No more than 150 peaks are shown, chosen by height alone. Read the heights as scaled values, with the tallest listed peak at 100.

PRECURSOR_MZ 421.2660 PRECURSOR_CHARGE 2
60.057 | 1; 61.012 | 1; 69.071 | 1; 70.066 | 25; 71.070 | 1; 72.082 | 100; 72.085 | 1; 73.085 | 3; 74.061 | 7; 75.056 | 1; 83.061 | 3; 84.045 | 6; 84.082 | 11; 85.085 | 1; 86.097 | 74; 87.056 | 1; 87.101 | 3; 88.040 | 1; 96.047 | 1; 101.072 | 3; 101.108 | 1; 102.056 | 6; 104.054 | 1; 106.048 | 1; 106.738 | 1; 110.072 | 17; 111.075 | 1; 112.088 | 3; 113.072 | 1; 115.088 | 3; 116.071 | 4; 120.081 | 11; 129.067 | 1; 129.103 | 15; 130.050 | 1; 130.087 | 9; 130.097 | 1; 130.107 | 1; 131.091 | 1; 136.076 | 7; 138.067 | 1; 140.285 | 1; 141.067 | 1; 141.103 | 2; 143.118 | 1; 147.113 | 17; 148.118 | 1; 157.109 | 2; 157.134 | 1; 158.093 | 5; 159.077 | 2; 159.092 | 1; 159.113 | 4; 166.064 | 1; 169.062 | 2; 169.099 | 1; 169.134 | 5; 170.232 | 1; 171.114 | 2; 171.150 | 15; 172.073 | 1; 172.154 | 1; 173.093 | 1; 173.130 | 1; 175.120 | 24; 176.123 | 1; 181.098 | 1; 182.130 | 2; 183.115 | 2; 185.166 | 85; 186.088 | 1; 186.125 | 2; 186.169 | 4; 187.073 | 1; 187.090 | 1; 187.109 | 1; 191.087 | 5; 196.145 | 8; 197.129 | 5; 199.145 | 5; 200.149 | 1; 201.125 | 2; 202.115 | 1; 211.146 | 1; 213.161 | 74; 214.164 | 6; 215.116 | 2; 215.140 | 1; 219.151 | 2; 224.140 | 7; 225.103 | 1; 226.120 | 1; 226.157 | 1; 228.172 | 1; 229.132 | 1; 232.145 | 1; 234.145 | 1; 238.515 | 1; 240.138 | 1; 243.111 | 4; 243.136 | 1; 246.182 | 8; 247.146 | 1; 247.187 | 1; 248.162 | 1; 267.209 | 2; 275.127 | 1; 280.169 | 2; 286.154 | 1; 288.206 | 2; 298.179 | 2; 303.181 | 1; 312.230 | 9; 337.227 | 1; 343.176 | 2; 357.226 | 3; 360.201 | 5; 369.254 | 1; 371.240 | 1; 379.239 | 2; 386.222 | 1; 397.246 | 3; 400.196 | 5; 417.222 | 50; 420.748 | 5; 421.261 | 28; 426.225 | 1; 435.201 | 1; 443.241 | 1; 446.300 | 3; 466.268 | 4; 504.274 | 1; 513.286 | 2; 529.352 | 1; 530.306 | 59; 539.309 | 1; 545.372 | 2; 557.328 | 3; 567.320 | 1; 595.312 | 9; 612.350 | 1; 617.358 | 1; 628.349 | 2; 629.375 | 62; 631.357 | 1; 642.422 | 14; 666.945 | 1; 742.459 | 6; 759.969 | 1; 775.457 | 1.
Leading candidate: VLVIGGGAR
Confidence: 0.99
PTMs: none
Theoretical neutral mass: 840.5181 Da
Mass error: -0.8 ppm
Cleavages seen: 7 of 8
Protein match: Phosphoribosylamine--glycine ligase (purD, A0ABY3Z2V5)
Residues: 3-11
Measured neutral mass: 840.517 Da
Peak labels: y(1) 175.120; y(3) 303.181; y(4) 360.201; y(5) 417.222; y(6) 530.306; y(7) 629.375; y(8) 742.459; b(2) 213.161; b(3) 312.230; y(1)-H2O 157.109; y(1)-NH3 158.093; y(2)-NH3 229.132; y(3)-NH3 286.154; y(4)-NH3 343.176; y(5)-NH3 400.196; y(7)-NH3 612.350; a(2) 185.166; int(GA-CO) 101.072; int(GA) 129.067; int(IG-CO) 143.118; int(IG) 171.114; int(GGG) 172.073; int(GGA) 186.088; int(GGGA) 243.111; imm(V) 72.082; imm(L/I) 86.097; imm(R-NH3) 112.088; imm(V) iso1 73.085; imm(L/I) iso1 87.101; y(1) iso1 176.123; a(2) iso1 186.169; b(2) iso1 214.164

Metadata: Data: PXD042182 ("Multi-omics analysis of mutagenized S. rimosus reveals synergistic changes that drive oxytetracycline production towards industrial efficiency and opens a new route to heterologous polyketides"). Source species: Streptomyces rimosus subsp. rimosus. Recorded for this sample: material: cells. The digest was prepared with trypsin. MS/MS acquired on Q Exactive HF. The software merged each recognised isotope cluster into one peak at charge 1.